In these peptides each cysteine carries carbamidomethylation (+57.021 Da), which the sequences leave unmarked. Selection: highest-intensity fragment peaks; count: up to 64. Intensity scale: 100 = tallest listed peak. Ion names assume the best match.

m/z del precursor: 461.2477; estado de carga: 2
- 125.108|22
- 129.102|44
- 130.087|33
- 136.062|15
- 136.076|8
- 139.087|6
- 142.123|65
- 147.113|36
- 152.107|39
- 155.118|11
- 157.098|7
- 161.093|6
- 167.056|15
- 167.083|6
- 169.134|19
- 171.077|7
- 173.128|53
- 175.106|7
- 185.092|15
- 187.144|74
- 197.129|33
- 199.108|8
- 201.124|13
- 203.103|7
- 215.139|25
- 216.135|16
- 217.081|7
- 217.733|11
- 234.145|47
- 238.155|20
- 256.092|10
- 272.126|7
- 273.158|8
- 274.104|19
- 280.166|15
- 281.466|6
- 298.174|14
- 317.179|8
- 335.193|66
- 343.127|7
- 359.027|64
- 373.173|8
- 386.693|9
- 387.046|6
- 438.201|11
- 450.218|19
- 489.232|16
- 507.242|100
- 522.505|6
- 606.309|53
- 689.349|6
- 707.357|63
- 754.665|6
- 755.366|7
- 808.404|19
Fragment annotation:
- y1 +K, 147.113
- y2 +S, 234.145
- y3 +T, 335.193
- y4 +D, 450.218
- y5 +G, 507.242
- y6 +V, 606.309
- y7 +T, 707.357
- y8 +T, 808.404
- b2 +LT, 215.139
- y1-H2O, 129.102
- y1-NH3, 130.087
- y2-H2O, 216.135
- y3-H2O, 317.179
- y5-H2O, 489.232
- y7-H2O, 689.349
- b2-H2O, 197.129
- b3-H2O, 298.174
- a2, 187.144
- internal VG, 157.098
- internal TV-CO, 173.128
- internal TT-CO, 175.106
- internal TT-H2O, 185.092
- internal TV, 201.124
- internal TT, 203.103
- internal DT, 217.081
- internal GDT-H2O, 256.092
- internal VGD, 272.126
- internal GDT, 274.104
- internal TVGD, 373.173
ID: LTTVGDTSK [99%]
Formula: C38H68N10O16 | Mass error: -0.7 ppm | Backbone bonds with an ion: 8 of 8 | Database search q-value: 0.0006 | Source protein: Glucose/sorbosone dehydrogenase domain-containing protein (PROFUN_12337, A0A2P6N9E8) | Neutral mass: 920.481 Da

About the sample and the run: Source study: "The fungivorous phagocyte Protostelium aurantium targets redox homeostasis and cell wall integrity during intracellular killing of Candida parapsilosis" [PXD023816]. The study's record names Lodderomyces parapsilosis and Planoprotostelium fungivorum. Conditions of this sample: material: amoeba trophozoite cytoplasmic granules; medium: 2 mM phosphate buffer with Candida parapsilosis as food; extract: 2% acetic acid extract of membrane pellet, 10 kDa concentrated. The sample was digested using trypsin. Analysis was carried out on Q Exactive HF.